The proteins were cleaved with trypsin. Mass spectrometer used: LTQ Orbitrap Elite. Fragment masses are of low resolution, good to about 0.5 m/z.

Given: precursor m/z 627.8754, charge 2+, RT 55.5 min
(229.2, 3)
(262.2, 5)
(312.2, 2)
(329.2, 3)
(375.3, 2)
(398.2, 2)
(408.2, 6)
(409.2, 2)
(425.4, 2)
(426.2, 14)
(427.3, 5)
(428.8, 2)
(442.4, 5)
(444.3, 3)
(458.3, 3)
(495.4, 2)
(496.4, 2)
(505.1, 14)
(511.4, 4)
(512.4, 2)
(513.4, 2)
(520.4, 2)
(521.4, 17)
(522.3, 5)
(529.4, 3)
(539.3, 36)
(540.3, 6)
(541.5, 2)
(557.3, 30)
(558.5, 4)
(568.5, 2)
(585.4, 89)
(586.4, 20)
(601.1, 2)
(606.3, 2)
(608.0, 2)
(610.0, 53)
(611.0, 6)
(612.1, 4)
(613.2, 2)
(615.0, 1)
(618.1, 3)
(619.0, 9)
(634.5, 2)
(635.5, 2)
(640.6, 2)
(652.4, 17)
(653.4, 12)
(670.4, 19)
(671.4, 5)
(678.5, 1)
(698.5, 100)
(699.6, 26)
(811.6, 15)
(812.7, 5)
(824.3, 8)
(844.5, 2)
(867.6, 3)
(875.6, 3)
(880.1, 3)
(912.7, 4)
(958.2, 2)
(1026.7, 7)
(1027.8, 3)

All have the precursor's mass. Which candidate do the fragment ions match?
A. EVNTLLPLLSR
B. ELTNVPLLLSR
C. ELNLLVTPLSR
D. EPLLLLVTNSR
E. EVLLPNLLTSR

Pick A, EVNTLLPLLSR.

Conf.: very high
What each peak is: y2 262.2, y3 375.3, y5 585.4, y6 698.5, y7 811.6, y8 912.7, y9 1026.7, b2 229.2, b4 444.3, b5 557.3, b6 670.4, y9-H2O 2+ 505.1, b4-H2O 426.2, b5-H2O 539.3, b6-H2O 652.4, a5 529.4, precursor-H2O 2+ 619.0, b5 13C 558.5, y5 13C 586.4, b6 13C 671.4, y6 13C 699.6, y7 13C 812.7, y9 13C 1027.8